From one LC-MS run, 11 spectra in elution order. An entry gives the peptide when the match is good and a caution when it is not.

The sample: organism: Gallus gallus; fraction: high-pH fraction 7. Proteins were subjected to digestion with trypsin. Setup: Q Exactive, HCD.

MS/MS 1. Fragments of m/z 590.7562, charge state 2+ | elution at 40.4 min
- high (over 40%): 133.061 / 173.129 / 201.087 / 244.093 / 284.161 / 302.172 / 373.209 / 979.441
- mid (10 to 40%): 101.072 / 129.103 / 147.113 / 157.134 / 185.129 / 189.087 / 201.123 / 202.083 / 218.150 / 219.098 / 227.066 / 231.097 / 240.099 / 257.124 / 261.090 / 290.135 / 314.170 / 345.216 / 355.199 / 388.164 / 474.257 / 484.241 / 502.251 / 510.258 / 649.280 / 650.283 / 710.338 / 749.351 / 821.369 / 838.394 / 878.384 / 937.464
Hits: {"NSDQDFTPEK": "90%"}
Interpreted peaks:
| m/z | ion |
|---|---|
| 101.07 | imm(Q) |
| 129.10 | y1-H2O |
| 147.11 | y1 |
| 202.08 | b2 |
| 355.20 | y3-H2O |
| 373.21 | y3 |
| 474.26 | y4 |
| 979.44 | y8 |
Further peaks fit a co-eluting peptide: DQVQAEYEAK (2+), giving y2 218.15, b2 244.09, y4 510.26, y6 710.34, y7 838.39, y8 937.46

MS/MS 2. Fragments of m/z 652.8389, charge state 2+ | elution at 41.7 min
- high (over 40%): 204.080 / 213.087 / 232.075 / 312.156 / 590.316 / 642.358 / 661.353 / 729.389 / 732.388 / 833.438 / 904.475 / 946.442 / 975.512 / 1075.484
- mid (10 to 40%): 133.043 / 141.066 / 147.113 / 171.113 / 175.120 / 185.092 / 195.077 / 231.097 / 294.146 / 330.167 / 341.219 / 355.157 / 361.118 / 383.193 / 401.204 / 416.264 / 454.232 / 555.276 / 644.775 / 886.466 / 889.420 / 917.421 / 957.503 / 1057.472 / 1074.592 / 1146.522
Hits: {"ETVAATAAPSSTAK": "99%"}
Interpreted peaks:
| m/z | ion |
|---|---|
| 147.11 | y1 |
| 171.11 | VA internal |
| 185.09 | PS internal |
| 213.09 | b2-H2O |
| 231.10 | b2 |
| 312.16 | b3-H2O |
| 330.17 | b3 |
| 383.19 | b4-H2O |
| 401.20 | b4 |
| 454.23 | b5-H2O |
| 555.28 | b6-H2O |
| 590.32 | y6 |
| 661.35 | y7 |
| 732.39 | y8 |
| 833.44 | y9 |
| 886.47 | y10-H2O |
| 904.48 | y10 |
| 957.50 | y11-H2O |
| 975.51 | y11 |
Further peaks fit a co-eluting peptide: C(cam)AEGC(cam)SPELQR (2+), giving y1 175.12, b2 232.08, b3 361.12, y3 416.26, y5 642.36, y6 729.39, y7 889.42, y8 946.44, y9 1075.48, y10 1146.52

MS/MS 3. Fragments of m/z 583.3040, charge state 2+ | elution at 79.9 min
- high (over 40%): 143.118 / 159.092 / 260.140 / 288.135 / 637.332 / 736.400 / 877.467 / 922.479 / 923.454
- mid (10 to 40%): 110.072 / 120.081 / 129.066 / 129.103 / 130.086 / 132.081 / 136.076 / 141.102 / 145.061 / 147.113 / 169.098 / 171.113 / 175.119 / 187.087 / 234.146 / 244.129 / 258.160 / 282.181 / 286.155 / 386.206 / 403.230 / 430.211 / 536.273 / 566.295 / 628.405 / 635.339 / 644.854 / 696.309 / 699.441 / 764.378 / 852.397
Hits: {"SGVWVAYQQK": "99%"}
Interpreted peaks:
| m/z | ion |
|---|---|
| 129.10 | y1-H2O |
| 130.09 | y1-NH3 |
| 136.08 | imm(Y) |
| 145.06 | b2 |
| 147.11 | y1 |
| 159.09 | imm(W) |
| 244.13 | b3 |
| 386.21 | y3-NH3 |
| 403.23 | y3 |
| 430.21 | b4 |
| 566.30 | y4 |
| 637.33 | y5 |
| 736.40 | y6 |
| 922.48 | y7 |

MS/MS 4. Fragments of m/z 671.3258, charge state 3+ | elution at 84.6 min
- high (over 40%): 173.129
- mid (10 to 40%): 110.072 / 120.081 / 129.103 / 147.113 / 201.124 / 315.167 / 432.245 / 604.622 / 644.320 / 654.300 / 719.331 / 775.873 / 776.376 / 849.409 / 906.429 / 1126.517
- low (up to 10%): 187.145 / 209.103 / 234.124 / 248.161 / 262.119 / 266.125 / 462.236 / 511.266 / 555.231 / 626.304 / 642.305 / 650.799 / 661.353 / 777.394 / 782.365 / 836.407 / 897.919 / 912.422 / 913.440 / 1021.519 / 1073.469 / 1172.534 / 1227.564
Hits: {"SINFLHQVC(cam)HDQTPSTK": "99%"}
Interpreted peaks:
| m/z | ion |
|---|---|
| 110.07 | imm(H) |
| 120.08 | imm(F) |
| 129.10 | y1-H2O |
| 147.11 | y1 |
| 173.13 | a2 |
| 201.12 | b2 |
| 234.12 | NF-CO internal |
| 248.16 | y2 |
| 262.12 | NF internal |
| 266.13 | HQ internal |
| 315.17 | b3 |
| 432.25 | y4 |
| 462.24 | b4 |
| 604.62 | y15+++ |
| 644.32 | y6-NH3 |
| 650.80 | y11++ |
| 661.35 | y6 |
| 719.33 | y12++ |
| 775.87 | y13++ |
| 776.38 | y7 |
| 849.41 | y14++ |
| 897.92 | y15-NH3++ |
| 906.43 | y15++ |
| 913.44 | y8 |
| 1073.47 | y9 |
| 1172.53 | y10 |

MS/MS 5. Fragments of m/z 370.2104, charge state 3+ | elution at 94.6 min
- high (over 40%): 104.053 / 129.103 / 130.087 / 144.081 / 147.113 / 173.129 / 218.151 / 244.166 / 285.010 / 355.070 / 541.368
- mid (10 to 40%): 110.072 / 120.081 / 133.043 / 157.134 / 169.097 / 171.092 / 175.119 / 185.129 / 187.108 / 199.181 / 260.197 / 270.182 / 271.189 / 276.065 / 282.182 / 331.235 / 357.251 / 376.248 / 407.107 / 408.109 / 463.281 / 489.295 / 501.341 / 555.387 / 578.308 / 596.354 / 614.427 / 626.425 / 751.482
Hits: {"MPEHLLQLK": "99%"}
Interpreted peaks:
| m/z | ion |
|---|---|
| 104.05 | imm(M) |
| 110.07 | imm(H) |
| 129.10 | y1-H2O |
| 130.09 | y1-NH3 |
| 147.11 | y1 |
| 260.20 | y2 |
| 376.25 | y6++ |
| 489.30 | y8++ |
| 501.34 | y4 |
| 614.43 | y5 |
| 751.48 | y6 |

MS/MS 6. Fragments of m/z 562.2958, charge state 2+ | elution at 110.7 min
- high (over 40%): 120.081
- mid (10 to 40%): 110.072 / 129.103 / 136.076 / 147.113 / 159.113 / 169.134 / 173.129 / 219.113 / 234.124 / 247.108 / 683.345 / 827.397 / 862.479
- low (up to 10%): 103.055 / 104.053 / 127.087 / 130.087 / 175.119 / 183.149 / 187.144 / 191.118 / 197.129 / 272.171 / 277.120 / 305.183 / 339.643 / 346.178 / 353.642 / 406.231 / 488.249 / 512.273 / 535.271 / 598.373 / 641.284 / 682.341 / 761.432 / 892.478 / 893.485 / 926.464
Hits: {"NFTYNVLPR": "90%", "RRFEETSAK": "10%"}
Interpreted peaks under the best match:
| m/z | ion |
|---|---|
| 120.08 | imm(F) |
| 136.08 | imm(Y) |
| 175.12 | y1 |
| 234.12 | a2 |
| 272.17 | y2 |
| 598.37 | y5 |
| 761.43 | y6 |
| 862.48 | y7 |

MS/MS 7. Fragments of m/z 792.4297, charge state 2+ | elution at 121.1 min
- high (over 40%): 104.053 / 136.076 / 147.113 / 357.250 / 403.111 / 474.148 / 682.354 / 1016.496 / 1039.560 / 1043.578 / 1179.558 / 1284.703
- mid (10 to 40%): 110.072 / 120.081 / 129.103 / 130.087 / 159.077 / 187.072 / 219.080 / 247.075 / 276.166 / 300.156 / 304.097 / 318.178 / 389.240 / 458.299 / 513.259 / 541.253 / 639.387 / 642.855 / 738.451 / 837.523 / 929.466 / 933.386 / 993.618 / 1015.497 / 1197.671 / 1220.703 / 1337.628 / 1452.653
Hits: {"DAISGM(ox)GVVVHIIEK": "99%"}
Interpreted peaks:
| m/z | ion |
|---|---|
| 104.05 | imm(M) |
| 110.07 | imm(H) |
| 129.10 | y1-H2O |
| 130.09 | y1-NH3 |
| 147.11 | y1 |
| 159.08 | a2 |
| 187.07 | b2 |
| 300.16 | b3 |
| 389.24 | y3 |
| 639.39 | y5 |
| 642.86 | y12++ |
| 738.45 | y6 |
| 837.52 | y7 |
| 993.62 | y9 |
| 1197.67 | y11 |
| 1220.70 | y12-CH4SO |
| 1284.70 | y12 |

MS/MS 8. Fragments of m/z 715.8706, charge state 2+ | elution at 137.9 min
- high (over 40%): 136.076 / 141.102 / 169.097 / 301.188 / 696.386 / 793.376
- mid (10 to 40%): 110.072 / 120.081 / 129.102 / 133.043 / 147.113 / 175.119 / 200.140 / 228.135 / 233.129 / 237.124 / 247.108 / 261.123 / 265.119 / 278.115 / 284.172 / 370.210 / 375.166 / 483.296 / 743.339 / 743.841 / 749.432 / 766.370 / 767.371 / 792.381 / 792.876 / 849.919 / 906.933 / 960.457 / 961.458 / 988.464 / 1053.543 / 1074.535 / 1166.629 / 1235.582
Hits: {"YTLDELPAMLHK": "90%"}
Interpreted peaks:
| m/z | ion |
|---|---|
| 110.07 | imm(H) |
| 129.10 | y1-H2O |
| 136.08 | imm(Y) |
| 147.11 | y1 |
| 237.12 | a2 |
| 247.11 | b2-H2O |
| 265.12 | b2 |
| 284.17 | y2 |
| 696.39 | y6 |
| 1053.54 | y9 |
| 1166.63 | y10 |

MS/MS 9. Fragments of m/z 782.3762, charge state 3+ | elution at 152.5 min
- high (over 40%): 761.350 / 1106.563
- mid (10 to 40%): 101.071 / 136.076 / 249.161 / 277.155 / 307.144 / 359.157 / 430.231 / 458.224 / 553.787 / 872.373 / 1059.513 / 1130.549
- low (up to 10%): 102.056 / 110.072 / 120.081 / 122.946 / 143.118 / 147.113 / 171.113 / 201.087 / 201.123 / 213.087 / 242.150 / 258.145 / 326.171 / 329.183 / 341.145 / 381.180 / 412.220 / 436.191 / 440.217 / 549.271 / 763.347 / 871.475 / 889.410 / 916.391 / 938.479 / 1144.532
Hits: {"LYVTYFGGNEAAGLQPDLEC(cam)K": "99%"}
Interpreted peaks:
| m/z | ion |
|---|---|
| 101.07 | imm(Q) |
| 102.06 | imm(E) |
| 120.08 | imm(F) |
| 136.08 | imm(Y) |
| 143.12 | GL-CO internal |
| 147.11 | y1 |
| 171.11 | GL internal |
| 201.12 | VT internal |
| 213.09 | PD internal |
| 242.15 | LQ internal |
| 249.16 | a2 |
| 277.16 | b2 |
| 307.14 | y2 |
| 326.17 | PDL internal |
| 341.15 | QPD internal |
| 381.18 | y6++ |
| 436.19 | y3 |
| 549.27 | y4 |
| 761.35 | y6 |
| 889.41 | y7 |
| 1059.51 | y9 |
| 1130.55 | y10 |
| 1144.53 | b10 |
Further peaks fit a co-eluting peptide: AETGVPAEFSIWTR (2+), giving b2 201.09, b4 359.16, b5 458.22, y7 938.48, y9 1106.56

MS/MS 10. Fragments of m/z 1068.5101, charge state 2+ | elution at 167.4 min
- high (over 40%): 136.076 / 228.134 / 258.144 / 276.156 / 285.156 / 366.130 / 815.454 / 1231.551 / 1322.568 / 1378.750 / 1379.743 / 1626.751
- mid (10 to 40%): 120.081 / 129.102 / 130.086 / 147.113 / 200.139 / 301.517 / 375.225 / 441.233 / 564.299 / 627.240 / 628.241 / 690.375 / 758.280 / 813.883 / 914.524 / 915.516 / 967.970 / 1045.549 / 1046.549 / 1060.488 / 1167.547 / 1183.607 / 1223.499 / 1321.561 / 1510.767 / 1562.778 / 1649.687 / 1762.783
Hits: {"SDYFNMPVHMVPTELVEK": "99%"}
Interpreted peaks:
| m/z | ion |
|---|---|
| 120.08 | imm(F) |
| 129.10 | y1-H2O |
| 130.09 | y1-NH3 |
| 136.08 | imm(Y) |
| 147.11 | y1 |
| 258.14 | y2-H2O |
| 276.16 | y2 |
| 366.13 | b3 |
| 375.23 | y3 |
| 441.23 | PTEL internal |
| 564.30 | PVHMV internal |
| 627.24 | b5 |
| 758.28 | b6 |
| 815.45 | y7 |
| 914.52 | y8 |
| 1045.55 | y9 |
| 1046.55 | y9 isotope |
| 1321.56 | b11 |
| 1378.75 | y12 |

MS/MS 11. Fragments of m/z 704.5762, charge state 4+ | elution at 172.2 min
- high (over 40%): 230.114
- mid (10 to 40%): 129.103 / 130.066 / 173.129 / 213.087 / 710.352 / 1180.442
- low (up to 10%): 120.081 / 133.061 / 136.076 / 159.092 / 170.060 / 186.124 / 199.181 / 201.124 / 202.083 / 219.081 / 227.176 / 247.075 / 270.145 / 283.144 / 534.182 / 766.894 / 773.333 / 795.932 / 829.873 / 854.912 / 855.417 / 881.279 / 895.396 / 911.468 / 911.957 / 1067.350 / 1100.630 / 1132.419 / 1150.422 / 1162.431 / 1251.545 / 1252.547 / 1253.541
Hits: {"IGGELEEQAVMLDDFSHELDSTHSR": "60%", "none of these": "40%"}
Interpreted peaks:
| m/z | ion |
|---|---|
| 120.08 | imm(F) |
| 773.33 | y13++ |
| 829.87 | y14++ |
| 895.40 | y15++ |